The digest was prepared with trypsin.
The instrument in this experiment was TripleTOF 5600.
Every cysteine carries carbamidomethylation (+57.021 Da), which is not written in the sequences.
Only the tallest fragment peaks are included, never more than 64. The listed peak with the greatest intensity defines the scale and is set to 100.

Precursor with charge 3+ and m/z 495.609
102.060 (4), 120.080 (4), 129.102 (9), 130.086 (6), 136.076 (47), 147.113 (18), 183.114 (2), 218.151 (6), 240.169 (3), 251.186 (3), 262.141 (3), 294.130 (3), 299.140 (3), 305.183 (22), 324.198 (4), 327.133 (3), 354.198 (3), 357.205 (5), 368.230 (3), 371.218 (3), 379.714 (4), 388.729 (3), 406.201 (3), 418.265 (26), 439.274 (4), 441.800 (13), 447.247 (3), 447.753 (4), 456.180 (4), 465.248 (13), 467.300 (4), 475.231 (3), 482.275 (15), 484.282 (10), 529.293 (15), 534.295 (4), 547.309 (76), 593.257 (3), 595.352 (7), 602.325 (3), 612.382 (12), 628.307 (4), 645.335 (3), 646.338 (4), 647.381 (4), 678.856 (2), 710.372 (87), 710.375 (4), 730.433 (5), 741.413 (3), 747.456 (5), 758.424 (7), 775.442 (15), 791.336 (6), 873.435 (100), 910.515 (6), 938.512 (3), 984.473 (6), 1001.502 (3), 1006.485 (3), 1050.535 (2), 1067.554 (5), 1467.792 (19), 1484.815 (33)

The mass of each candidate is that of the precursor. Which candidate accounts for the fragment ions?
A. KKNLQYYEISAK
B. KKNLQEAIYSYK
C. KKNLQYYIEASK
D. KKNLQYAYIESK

A

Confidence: 0.99
Assigned peaks: 147.11 (y1); 218.15 (y2); 305.18 (y3); 418.27 (y4); 547.31 (y5); 710.37 (y6); 873.44 (y7); 1001.50 (y8); 678.86 (y11++); 129.10 (b2++); 612.38 (b5); 775.44 (b6); 938.51 (b7); 1067.55 (b8); 130.09 (y1-NH3); 529.29 (y5-H2O); 984.47 (y8-NH3); 240.17 (b2-NH3); 467.30 (b4-NH3); 595.35 (b5-NH3); 758.42 (b6-NH3); 379.71 (b6-NH3++); 1050.54 (b8-NH3); 747.46 (a6); 910.52 (a7); 1484.82 (parent); 299.14 (internal YY-CO); 327.13 (internal YY); 456.18 (internal YYE); 136.08 (Imm-Y)